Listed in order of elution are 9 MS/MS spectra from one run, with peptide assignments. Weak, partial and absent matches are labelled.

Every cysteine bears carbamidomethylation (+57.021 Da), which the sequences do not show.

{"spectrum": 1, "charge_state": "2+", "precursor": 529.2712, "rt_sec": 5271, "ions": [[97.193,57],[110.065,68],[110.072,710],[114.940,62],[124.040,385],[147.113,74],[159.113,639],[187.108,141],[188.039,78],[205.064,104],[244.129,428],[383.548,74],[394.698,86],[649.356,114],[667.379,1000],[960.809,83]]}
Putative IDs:
1) SVGM[+15.9949]PPQTPK: 90%
Calculated monoisotopic mass: 1056.5274 Da; Error: +0.4 ppm; Backbone bonds with an ion: 4 of 9
Annotation:
  667.379 y6+
  159.113 a2+
  244.129 b3+
  187.108 b2+
  649.356 y6-H2O+
  205.064 internal GM[+15.9949]
  147.113 y1+

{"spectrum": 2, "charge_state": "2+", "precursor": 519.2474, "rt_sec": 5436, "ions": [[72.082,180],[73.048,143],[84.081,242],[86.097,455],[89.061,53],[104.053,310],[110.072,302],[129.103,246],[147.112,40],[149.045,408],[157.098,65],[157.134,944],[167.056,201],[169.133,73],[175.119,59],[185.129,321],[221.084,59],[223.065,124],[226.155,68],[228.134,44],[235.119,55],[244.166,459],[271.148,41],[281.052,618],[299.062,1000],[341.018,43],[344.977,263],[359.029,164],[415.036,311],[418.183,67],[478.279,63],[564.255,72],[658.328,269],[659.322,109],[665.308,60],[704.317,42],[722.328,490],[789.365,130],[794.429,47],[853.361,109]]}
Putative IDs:
1) ALMGTNM[+15.9949]QR: 99%
Calculated monoisotopic mass: 1036.4794 Da; Error: +0.8 ppm; Backbone bonds with an ion: 5 of 8
Annotation:
  157.134 a2+
  722.328 y6+
  86.097 imm(L/I)
  185.129 b2+
  104.053 imm(M)
  658.328 y6-CH4SO+
  789.365 y7-CH4SO+
  853.361 y7+
  564.255 y4+
  418.183 y7-H2O++
  665.308 y5+
  175.119 y1+
  704.317 y6-H2O+

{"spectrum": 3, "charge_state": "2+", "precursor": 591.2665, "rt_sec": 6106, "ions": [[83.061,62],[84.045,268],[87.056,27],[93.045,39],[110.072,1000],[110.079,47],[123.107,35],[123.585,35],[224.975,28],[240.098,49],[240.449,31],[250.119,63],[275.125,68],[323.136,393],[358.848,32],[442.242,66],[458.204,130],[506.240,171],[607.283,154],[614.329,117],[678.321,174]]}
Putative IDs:
1) EPNYATPM[+15.9949]SR: 90%
Calculated monoisotopic mass: 1180.5183 Da; Error: +0.1 ppm; Backbone bonds with an ion: 3 of 9
Annotation:
  323.136 b3-H2O+
  84.045 imm(E-H2O)
  678.321 y6+
  506.240 y4+
  607.283 y5+
  614.329 y6-CH4SO+
  442.242 y4-CH4SO+
  87.056 imm(N)

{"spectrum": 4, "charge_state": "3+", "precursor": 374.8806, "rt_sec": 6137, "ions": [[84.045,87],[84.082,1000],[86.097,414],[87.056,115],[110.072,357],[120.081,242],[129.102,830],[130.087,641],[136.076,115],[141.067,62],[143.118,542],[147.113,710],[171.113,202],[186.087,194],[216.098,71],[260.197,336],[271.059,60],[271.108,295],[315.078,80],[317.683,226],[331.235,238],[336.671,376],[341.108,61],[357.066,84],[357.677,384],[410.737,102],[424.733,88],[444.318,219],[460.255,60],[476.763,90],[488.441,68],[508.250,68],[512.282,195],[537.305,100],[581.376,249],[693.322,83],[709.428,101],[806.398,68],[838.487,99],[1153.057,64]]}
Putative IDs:
1) VANEQHIALK: 99%
Calculated monoisotopic mass: 1121.6193 Da; Error: +0.6 ppm; Backbone bonds with an ion: 9 of 9
Annotation:
  84.082 imm(K-NH3)
  129.102 y1-H2O+
  147.113 y1+
  130.087 y1-NH3+
  143.118 a2+
  86.097 imm(L/I)
  110.072 imm(H)
  260.197 y2+
  581.376 y5+
  331.235 y3+
  444.318 y4+
  171.113 b2+
  512.282 y9++
  186.087 internal AN
  87.056 imm(N)
  410.737 y7-H2O++
  709.428 y6+
  838.487 y7+
  476.763 y8++
  84.045 imm(E-H2O)
  508.250 internal EQHI

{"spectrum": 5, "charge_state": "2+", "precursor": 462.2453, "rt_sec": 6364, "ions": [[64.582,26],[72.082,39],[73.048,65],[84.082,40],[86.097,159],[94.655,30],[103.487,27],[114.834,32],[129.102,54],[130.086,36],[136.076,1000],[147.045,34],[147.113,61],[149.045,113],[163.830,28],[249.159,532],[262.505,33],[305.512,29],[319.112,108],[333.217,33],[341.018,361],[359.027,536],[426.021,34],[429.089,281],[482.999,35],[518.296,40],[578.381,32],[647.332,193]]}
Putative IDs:
1) YLENASVK: 75%
Annotation:
  136.076 imm(Y)
  249.159 a2+
  647.332 y6+
  86.097 imm(L/I)
  147.113 y1+
  129.102 y1-H2O+
  518.296 y5+
  84.082 imm(K-NH3)
  72.082 imm(V)
  130.086 y1-NH3+
  333.217 y3+

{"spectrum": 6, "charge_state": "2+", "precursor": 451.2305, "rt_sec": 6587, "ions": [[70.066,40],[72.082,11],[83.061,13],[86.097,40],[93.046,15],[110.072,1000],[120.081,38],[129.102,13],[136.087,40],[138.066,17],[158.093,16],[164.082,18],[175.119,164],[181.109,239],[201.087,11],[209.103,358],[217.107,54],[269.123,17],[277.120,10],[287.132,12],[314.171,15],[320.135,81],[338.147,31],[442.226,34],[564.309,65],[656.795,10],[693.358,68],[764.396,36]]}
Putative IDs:
1) HAEIFER: 95%
Calculated monoisotopic mass: 900.4454 Da; Error: +1.2 ppm; Backbone bonds with an ion: 4 of 6
Annotation:
  110.072 imm(H)
  209.103 b2+
  181.109 a2+
  175.119 y1+
  320.135 b3-H2O+
  693.358 y5+
  564.309 y4+
  86.097 imm(L/I)
  120.081 imm(F)
  764.396 y6+
  442.226 parent-H2O++
  338.147 b3+
  158.093 y1-NH3+
  314.171 internal AEI
  287.132 y2-NH3+
  201.087 internal AE
  277.120 internal FE

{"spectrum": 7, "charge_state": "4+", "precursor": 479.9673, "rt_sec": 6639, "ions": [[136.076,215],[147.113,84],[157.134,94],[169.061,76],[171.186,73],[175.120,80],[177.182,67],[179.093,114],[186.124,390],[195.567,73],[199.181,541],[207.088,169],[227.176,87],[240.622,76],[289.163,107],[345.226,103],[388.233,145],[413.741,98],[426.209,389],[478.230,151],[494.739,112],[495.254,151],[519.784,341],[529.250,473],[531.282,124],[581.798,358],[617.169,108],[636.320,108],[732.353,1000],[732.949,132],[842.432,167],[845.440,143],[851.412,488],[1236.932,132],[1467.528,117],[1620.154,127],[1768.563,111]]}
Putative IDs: none found

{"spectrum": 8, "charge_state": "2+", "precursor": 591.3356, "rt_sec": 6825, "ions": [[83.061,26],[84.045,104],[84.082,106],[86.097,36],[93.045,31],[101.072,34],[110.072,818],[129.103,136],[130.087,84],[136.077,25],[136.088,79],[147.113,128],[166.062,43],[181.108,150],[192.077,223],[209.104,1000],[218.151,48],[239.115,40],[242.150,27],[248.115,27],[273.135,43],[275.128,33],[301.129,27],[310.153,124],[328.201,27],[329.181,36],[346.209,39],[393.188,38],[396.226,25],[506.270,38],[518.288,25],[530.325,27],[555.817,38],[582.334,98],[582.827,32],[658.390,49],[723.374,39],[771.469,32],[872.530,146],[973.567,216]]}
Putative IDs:
1) AHTTIQALQAK: 99%
Calculated monoisotopic mass: 1180.6564 Da; Error: +0.2 ppm; Backbone bonds with an ion: 10 of 10
Annotation:
  209.104 b2+
  110.072 imm(H)
  973.567 y9+
  181.108 a2+
  872.530 y8+
  129.103 y1-H2O+
  147.113 y1+
  310.153 b3+
  84.082 imm(K-NH3)
  84.045 imm(Q-NH3)
  582.334 parent-H2O++
  130.087 y1-NH3+
  658.390 y6+
  218.151 y2+
  239.115 internal HT
  723.374 b7+
  346.209 y3+
  506.270 b5-H2O+
  393.188 b4-H2O+
  555.817 y10++
  329.181 y3-NH3+
  86.097 imm(L/I)
  101.072 imm(Q)
  582.827 parent-NH3++
  771.469 y7+
  530.325 y5+
  328.201 y3-H2O+
  242.150 internal IQ
  518.288 b10++

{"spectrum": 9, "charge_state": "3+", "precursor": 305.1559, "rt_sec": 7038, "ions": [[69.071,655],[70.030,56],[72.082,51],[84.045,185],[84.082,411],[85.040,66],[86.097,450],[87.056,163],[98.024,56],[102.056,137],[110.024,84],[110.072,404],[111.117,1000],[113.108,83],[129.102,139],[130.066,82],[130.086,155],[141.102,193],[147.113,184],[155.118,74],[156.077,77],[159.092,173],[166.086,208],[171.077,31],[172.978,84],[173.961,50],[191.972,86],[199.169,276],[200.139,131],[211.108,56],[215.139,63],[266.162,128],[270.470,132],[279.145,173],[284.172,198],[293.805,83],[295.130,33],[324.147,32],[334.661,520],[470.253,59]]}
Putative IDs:
1) NLESWHK: 80%
Annotation:
  334.661 y5-H2O++
  86.097 imm(L/I)
  84.082 imm(K-NH3)
  110.072 imm(H)
  284.172 y2+
  84.045 imm(E-H2O)
  147.113 y1+
  159.092 imm(W)
  279.145 y4++
  87.056 a1+
  130.086 y1-NH3+
  129.102 y1-H2O+
  102.056 imm(E)
  200.139 a2+
  266.162 y2-H2O+
  470.253 y3+
  211.108 b2-NH3+

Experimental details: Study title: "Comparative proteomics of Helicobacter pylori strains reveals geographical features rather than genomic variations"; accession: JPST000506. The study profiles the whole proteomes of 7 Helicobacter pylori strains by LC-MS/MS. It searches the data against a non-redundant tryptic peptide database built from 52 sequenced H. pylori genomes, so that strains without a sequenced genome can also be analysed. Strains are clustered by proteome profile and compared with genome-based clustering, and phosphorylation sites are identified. Experimental condition: organism: Helicobacter pylori. Cleavage enzyme: trypsin.